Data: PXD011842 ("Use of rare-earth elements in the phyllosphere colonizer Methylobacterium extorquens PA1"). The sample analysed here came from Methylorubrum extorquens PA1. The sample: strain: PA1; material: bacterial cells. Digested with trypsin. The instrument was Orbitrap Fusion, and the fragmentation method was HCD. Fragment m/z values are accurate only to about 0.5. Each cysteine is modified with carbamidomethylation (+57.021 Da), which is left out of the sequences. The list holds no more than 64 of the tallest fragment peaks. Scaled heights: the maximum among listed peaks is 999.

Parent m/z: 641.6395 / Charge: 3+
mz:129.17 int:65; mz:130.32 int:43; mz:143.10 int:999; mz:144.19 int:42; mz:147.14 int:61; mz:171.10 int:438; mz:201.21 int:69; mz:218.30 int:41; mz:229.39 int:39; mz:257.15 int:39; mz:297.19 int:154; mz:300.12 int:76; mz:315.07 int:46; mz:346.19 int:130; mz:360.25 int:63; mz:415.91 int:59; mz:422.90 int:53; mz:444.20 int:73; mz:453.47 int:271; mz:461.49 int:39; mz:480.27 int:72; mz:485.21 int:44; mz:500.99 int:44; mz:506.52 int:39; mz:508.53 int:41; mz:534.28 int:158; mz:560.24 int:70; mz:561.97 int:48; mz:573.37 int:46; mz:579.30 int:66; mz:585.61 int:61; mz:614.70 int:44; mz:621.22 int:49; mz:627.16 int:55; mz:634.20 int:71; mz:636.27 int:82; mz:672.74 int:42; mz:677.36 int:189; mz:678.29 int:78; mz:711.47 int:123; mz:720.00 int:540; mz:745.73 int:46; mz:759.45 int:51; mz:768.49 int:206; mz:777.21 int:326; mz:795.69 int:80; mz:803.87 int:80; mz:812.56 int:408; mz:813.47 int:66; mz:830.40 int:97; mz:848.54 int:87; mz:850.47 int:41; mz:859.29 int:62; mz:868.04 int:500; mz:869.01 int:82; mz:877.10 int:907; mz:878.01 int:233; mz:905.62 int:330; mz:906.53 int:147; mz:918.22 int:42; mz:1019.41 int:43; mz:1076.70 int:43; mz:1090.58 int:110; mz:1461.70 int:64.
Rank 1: AVEANPNHGQPMSEDAKK (high)
Molecular formula: C79H127N25O29S
Calculated monoisotopic mass: 1921.8952 Da
Precursor error: +0.8 ppm
Explained intensity: 64%
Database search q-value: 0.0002
Measured neutral mass: 1921.897 Da
Residues the ladder does not order: A1-V2, P6-H8, G9-Q10, P11-M12, S13-D15, A16-K17
Matched peaks: 143.10 a2; 147.14 y1; 171.10 b2; 257.15 y2-18; 300.12 b3; 346.19 y3; 453.47 y8^2; 485.21 b5; 573.37 y5-17; 677.36 y6; 720.00 y13^2; 777.21 y14^2; 803.87 y15-17^2 or y15-18^2; 812.56 y15^2; 868.04 y16-18^2; 877.10 y16^2; 905.62 y8; 906.53 y8 13C; 1090.58 y10